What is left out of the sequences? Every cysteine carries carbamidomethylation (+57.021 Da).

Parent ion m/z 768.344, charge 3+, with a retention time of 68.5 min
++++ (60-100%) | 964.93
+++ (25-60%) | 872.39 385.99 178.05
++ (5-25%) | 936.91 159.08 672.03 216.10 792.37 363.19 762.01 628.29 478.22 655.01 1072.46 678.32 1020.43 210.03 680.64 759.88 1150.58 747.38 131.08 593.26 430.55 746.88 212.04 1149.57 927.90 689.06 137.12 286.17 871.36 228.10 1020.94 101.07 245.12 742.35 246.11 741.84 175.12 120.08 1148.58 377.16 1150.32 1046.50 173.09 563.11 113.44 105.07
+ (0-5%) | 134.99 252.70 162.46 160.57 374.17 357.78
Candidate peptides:
1. TGSQGQCTQVRVEFMDDTSR at M+1 - probable, 90%
Elemental formula: C91H148N30O36S2 | Calculated mass: 2301.0114 Da | Share of listed intensity explained: 53% | Bonds covered: 13 of 19 | Source protein: Small ribosomal subunit protein eS28 (RPS28, P62857) | Organism: Homo sapiens | Neutral mass: 2302.010 Da (M+1 peak)
Marked peaks: {"y16 2+": 964.93, "y14 2+": 872.39, "b2": 159.08, "internal SQ": 216.10, "y13 2+": 792.37, "y3": 363.19, "prec-H2O 3+": 762.01, "y10 2+": 628.29, "y4": 478.22, "y18 2+": 1072.46, "a2": 131.08, "y5": 593.26, "y15-NH3 2+": 927.90, "y7": 871.36, "b3-H2O": 228.10, "b18 2+": 1020.94, "immonium Q": 101.07, "y2-NH3": 245.12, "b3": 246.11, "y12 2+": 741.84, "y1": 175.12, "immonium F": 120.08, "b4": 374.17}

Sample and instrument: Sample source (organism): Homo sapiens. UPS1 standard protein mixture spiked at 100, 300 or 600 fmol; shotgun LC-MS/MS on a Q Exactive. Sample details: material: UPS1 protein standard spike-in; dose: 100 fmol UPS1; method: Q Exactive shotgun LC-MS/MS. The proteins had been digested by trypsin. Method used for fragmentation: HCD.